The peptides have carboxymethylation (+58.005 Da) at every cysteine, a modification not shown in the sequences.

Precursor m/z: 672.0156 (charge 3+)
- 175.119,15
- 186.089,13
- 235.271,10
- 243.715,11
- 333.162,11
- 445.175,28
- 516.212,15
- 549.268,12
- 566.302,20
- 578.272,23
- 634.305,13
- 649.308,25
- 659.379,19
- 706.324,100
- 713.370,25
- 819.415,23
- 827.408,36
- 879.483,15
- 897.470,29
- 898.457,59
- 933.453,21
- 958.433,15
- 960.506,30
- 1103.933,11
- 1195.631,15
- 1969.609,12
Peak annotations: 175.12 (y1), 186.09 (int(AN)), 578.27 (y4), 649.31 (y5), 706.32 (y6), 819.42 (y7), 897.47 (b9), 933.45 (y8), 1195.63 (b12)
Rank 1: IGPSILNSDLANLGAECLR
Confidence: very likely, 90%
Could also be: none close
Monoisotopic mass: 2013.0201 Da
Matched intensity: 44%
Cleavages seen: 7 of 18
From protein: Ribulose-phosphate 3-epimerase (Rpe, Q8VEE0)
Position in protein: 7-25
Protein's organism: Mus musculus

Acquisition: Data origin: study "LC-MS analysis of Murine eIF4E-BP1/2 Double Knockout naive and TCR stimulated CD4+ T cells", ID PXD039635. Sampled organism(s): Mus musculus. Experimental condition: material: CD4+ T cells. Proteins were subjected to digestion with trypsin. MS/MS acquired on Orbitrap Fusion.